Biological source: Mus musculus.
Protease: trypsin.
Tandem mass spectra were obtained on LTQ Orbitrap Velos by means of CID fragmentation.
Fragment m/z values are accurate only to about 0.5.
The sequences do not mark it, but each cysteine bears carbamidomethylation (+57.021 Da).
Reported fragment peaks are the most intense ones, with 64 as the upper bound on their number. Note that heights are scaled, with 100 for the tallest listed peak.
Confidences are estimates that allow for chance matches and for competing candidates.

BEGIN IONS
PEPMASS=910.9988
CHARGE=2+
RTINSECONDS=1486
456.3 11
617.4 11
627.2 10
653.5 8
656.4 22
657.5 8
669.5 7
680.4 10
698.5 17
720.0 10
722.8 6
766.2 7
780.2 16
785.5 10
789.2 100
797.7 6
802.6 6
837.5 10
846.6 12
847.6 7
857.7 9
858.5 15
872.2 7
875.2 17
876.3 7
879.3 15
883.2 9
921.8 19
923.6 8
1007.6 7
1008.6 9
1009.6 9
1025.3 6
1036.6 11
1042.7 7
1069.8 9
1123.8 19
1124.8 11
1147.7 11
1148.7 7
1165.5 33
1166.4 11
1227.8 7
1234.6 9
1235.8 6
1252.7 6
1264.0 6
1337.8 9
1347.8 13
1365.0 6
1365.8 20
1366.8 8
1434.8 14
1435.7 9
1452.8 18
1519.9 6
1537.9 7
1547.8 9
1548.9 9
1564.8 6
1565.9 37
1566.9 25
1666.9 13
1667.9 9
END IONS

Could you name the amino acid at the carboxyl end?
Lysine, i.e. K.

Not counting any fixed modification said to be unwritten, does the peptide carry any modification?
Yes, it bears a heavy SILAC label on R6 and a heavy SILAC label on K16.

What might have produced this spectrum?
- EDSLSR(+10)PQLESLSITK(+8) (prob. 99%)

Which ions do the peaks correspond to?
[(456.3, "y4"), (656.4, "y6 +SL"), (785.5, "y7 +E"), (1123.8, "y10 +PQL"), (789.2, "y14^2+"), (846.6, "y15^2+ +D"), (698.5, "b6"), (923.6, "b8 +PQ"), (1036.6, "b9 +L"), (1165.5, "b10 +E"), (1252.7, "b11 +S"), (1365.8, "b12 +L"), (1452.8, "b13 +S"), (1565.9, "b14 +I"), (1666.9, "b15 +T"), (780.2, "y14-H2O^2+"), (837.5, "y15-H2O^2+"), (680.4, "b6-H2O"), (1147.7, "b10-H2O"), (1234.6, "b11-H2O"), (1347.8, "b12-H2O"), (1434.8, "b13-H2O"), (1547.8, "b14-H2O"), (1548.9, "b14-NH3"), (1337.8, "a12"), (1537.9, "a14"), (1008.6, "y9-H2O or a9"), (657.5, "y6 isotope"), (1124.8, "y10 isotope"), (1166.4, "b10 isotope"), (1366.8, "b12 isotope"), (1566.9, "b14 isotope"), (1667.9, "b15 isotope")]

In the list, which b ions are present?
b6, b8, b9, b10, b11, b12, b13, b14 and b15.